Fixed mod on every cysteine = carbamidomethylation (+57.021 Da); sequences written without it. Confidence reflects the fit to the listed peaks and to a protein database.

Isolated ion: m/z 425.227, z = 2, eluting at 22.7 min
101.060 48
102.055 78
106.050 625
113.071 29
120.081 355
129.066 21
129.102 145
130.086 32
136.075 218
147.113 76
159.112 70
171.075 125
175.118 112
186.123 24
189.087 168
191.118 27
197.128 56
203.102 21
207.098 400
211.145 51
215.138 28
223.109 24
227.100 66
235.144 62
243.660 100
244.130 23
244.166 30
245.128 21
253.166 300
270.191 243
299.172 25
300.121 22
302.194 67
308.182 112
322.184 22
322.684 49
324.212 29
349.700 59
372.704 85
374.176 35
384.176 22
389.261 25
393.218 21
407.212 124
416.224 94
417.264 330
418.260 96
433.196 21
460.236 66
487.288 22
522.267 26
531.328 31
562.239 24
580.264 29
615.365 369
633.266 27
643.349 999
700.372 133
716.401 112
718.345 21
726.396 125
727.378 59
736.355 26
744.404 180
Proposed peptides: {"IRFPETS": "90%"}
Elemental formula: C38H60N10O12; Calculated monoisotopic mass: 848.4392 Da; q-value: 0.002; Protein match: Isocitrate dehydrogenase [NADP] (icd, P39126); Residues: 179-185; Stretches of unproven order: P4-E5
Labelled peaks: y(1) 106.050, y(2) 207.098, y(4) 433.196, y(5) 580.264, y(6) 736.355, b(2) 270.191, b(3) 417.264, b(5) 643.349, b(5)++ 322.184, b(6) 744.404, b(6)++ 372.704, y(2)-H2O 189.087, y(6)-H2O 718.345, b(2)-NH3 253.166, b(6)-H2O 726.396, b(6)-NH3 727.378, a(3) 389.261, a(5) 615.365, precursor-H2O++ 416.224, internal FP 245.128, Imm-E 102.055, Imm-F 120.081

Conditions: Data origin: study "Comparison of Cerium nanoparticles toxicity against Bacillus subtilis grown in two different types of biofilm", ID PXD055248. The sample is from Bacillus subtilis. Experimental condition: strain: NCIB3610. The protease used was trypsin. The mass spectrometer used for acquisition was Q Exactive.